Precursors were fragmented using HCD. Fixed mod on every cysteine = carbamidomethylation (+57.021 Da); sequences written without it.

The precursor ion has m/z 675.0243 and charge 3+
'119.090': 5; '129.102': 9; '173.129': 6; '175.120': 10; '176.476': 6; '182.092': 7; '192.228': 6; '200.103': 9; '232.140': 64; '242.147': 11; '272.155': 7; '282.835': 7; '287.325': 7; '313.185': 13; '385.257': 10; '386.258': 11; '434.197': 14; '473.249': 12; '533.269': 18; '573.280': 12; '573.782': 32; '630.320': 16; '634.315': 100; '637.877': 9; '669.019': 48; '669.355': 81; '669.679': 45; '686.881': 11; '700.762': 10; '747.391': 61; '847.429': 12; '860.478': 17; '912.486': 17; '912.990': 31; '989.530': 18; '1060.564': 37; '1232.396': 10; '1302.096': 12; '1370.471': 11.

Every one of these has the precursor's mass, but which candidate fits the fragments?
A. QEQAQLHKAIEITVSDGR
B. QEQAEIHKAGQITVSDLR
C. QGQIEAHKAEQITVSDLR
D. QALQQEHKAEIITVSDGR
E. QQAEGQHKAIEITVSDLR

D

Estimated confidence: 99%
Peak labels:
  175.120 y1
  232.140 y2
  434.197 y4
  533.269 y5
  634.315 y6
  747.391 y7
  860.478 y8
  989.530 y9
  1060.564 y10
  912.486 y16++
  200.103 b2
  313.185 b3
  847.429 y15-NH3++
  182.092 b2-H2O
  473.249 b8-H2O++
  573.280 b10-H2O++
  573.782 b10-NH3++
  630.320 b11-NH3++
  669.019 precursor-H2O+++
  669.355 precursor-NH3+++
  242.147 internal LQ
  912.990 y16++ iso1